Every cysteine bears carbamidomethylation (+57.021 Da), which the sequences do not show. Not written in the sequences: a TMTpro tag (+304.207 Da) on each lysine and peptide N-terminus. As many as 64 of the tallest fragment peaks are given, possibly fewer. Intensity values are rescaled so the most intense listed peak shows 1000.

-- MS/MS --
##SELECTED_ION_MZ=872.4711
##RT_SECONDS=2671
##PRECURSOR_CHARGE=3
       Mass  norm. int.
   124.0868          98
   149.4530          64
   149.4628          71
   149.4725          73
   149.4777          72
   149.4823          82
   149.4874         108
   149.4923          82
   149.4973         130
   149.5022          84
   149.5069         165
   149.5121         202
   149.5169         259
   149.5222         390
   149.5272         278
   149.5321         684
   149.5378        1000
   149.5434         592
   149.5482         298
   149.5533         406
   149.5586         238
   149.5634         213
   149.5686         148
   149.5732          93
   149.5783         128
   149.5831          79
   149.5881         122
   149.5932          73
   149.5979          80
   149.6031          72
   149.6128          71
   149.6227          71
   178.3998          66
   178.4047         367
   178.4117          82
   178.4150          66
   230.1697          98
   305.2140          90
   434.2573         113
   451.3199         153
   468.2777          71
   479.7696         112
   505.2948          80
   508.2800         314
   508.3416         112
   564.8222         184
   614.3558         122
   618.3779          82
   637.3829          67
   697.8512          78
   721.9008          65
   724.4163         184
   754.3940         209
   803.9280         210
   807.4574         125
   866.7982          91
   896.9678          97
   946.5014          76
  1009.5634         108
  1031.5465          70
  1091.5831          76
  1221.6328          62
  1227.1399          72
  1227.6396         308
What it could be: no confident match
Precursor neutral mass: 2614.391 Da

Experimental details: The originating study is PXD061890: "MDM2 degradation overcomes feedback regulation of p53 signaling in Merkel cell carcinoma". Sample species: Homo sapiens. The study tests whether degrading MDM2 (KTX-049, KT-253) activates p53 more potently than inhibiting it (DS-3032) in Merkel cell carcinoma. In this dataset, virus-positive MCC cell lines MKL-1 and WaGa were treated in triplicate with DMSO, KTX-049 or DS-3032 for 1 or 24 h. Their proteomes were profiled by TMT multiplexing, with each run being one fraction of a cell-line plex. The digest was prepared with trypsin. The spectra come from Orbitrap Fusion Lumos, and fragmentation was by HCD.